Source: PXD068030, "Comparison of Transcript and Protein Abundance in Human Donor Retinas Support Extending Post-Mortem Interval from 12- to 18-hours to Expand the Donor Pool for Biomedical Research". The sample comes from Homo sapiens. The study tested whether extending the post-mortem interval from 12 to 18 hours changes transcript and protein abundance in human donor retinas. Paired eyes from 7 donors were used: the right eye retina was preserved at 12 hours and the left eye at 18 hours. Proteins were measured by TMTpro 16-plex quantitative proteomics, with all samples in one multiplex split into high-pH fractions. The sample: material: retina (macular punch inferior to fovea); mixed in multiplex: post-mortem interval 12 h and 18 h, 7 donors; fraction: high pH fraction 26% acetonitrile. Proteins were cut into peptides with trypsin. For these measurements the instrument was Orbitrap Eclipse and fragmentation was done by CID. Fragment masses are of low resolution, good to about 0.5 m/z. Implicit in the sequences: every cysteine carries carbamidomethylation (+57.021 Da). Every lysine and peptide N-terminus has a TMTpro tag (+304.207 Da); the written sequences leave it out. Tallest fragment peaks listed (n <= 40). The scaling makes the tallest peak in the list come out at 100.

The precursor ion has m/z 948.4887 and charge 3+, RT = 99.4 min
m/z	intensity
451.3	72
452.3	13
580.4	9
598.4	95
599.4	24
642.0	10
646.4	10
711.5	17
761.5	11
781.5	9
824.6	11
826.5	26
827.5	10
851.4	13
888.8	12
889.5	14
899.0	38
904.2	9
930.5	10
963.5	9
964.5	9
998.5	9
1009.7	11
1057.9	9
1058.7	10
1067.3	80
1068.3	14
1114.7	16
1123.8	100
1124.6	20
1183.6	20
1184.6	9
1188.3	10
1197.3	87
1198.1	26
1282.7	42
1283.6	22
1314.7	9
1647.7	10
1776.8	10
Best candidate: IDIDN(deam)SGYVSDYELQDLFK (prob. 95%)
Formula: C116[13C]14H197N23[15N]4O43 | Monoisotopic mass: 2842.4410 Da | Matched intensity: 80% | Bond coverage: 11 of 18 | Organism: Homo sapiens | Precursor neutral mass: 2842.444 Da | Order not shown by the fragments: I1-I3, N5-S6, G7-Y8, S10-Y12, L14-Q15
Fragment ions: b17²⁺ (1123.8); y2 (598.4); b18²⁺ (1197.3); b16²⁺ (1067.3); y1 (451.3); b9 (1282.7); y4 (826.5); y2 isotope (599.4); b9 isotope (1283.6); b8 (1183.6); y3 (711.5); b17-H2O²⁺ (1114.7); y1 isotope (452.3); b13²⁺ (888.8); b4 (761.5); b12²⁺ (824.6); b15²⁺ (1009.7); b13 (1776.8); b18-H2O²⁺ (1188.3); y4 isotope (827.5); b3 (646.4); b9²⁺ (642.0); b12 (1647.7); b8 isotope (1184.6); y2-H2O (580.4); b6 (963.5); y10²⁺ (781.5)